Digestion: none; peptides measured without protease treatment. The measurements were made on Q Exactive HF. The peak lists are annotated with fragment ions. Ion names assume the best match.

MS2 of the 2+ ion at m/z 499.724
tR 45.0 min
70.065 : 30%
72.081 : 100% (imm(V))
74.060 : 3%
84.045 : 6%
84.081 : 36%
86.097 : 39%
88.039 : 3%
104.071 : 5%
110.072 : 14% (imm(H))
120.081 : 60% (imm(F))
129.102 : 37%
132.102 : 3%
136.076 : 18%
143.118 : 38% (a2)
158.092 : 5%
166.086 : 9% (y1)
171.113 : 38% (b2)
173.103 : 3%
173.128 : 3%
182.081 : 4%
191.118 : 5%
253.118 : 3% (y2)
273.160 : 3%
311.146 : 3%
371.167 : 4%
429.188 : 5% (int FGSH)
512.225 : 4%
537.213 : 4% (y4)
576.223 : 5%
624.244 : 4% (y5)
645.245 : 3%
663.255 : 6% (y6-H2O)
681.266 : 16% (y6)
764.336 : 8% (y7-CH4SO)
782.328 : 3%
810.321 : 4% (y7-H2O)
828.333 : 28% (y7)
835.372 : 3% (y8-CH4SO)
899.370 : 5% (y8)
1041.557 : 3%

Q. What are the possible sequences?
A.
- VAFGSHM[Oxidation]SF, 99%

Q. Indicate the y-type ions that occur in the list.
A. y1, y2, y4, y5, y6, y7 and y8.

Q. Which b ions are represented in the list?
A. b2.

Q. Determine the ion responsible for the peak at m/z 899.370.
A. What appears at m/z 899.370 is y8, namely the last 8 residues (AFGSHMSF), charge 1+.